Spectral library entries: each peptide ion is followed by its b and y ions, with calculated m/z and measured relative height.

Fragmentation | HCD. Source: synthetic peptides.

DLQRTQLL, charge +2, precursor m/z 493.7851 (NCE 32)
132.102 58 y1
229.118 19 b2
245.186 24 y2
307.666 2 b5^2+
357.177 5 b3
371.696 3 b6^2+
513.278 11 b4
614.326 14 b5
630.393 21 y5
742.384 100 b6
758.452 62 y6
855.468 25 b7

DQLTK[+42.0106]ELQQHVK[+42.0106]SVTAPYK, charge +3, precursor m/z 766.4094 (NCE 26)
147.113 7 y1
244.093 93 b2
310.176 2 y2
357.177 21 b3
407.229 30 y3
458.225 10 b4
478.266 7 y4
579.314 8 y5
586.327 6 y10^2+
628.330 4 b5
632.320 1 b10^2+
650.356 6 y11^2+
714.386 10 y12^2+
757.373 9 b6
765.414 11 y7
766.907 44 b12^2+
770.928 33 y13^2+
835.449 55 y14^2+
870.457 2 b7
920.502 57 y15^2+
935.520 13 y8
971.026 100 y16^2+
1027.568 59 y17^2+
1034.588 7 y9
1171.647 7 y10
1299.706 2 y11

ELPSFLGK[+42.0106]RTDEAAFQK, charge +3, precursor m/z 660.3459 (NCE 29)
147.113 9 y1
243.134 12 b2
275.171 7 y2
422.240 7 y3
493.277 4 y4
533.270 3 y9^2+
564.314 3 y5
574.287 5 b5
618.323 4 y10^2+
646.833 43 y11^2+
693.357 5 y6
703.375 33 y12^2+
776.910 38 y13^2+
820.426 55 y14^2+
868.952 100 y15^2+

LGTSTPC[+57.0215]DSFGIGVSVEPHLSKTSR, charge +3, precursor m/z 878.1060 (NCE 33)
171.113 18 b2
175.119 17 y1
262.151 4 y2
272.160 17 b3
363.199 6 y3
414.738 8 y7^2+
463.264 27 y8^2+
491.294 5 y4
527.786 5 y9^2+
578.326 35 y5
620.836 7 y11^2+
691.410 17 y6
698.881 17 y13^2+
783.934 13 y15^2+
828.469 11 y7
900.984 9 y17^2+
925.521 100 y8
958.497 11 y18^2+
1038.513 11 y19^2+
1054.564 23 y9
1087.039 33 y20^2+
1137.563 6 y21^2+
1153.632 11 y10
1240.664 44 y11
1339.733 6 y12
1396.754 46 y13
1509.838 6 y14
1566.860 15 y15

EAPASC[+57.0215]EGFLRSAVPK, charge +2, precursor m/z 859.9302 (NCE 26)
147.113 2 y1
201.087 3 b2
244.166 100 y2
343.234 4 y3
369.177 2 b4
657.404 2 y6
675.845 5 y12^2+
688.817 7 b13^2+
738.351 11 b14^2+
745.282 2 b7
759.890 98 y14^2+
770.488 4 y7
786.877 2 b15^2+
795.409 12 y15^2+
974.578 9 y9
1103.621 4 y10
1263.651 5 y11
1350.683 6 y12
1376.626 2 b13
1475.695 46 b14

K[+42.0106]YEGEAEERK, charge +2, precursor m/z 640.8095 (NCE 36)
147.113 2 y1
303.214 12 y2
334.176 30 b2
409.704 1 y7^2+
432.257 18 y3
463.219 19 b3
474.225 2 y8^2+
555.757 4 y9^2+
561.299 7 y4
632.336 27 y5
761.379 9 y6
818.400 71 y7
947.443 100 y8
1110.506 45 y9

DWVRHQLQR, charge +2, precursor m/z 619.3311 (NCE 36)
175.119 46 y1
302.114 21 b2
341.193 4 y5^2+
411.704 6 b6^2+
416.262 4 y3
544.320 10 y4
557.283 10 b4
561.818 100 y8^2+
681.379 33 y5
694.342 6 b5
822.401 6 b6
935.485 4 b7
1063.543 10 b8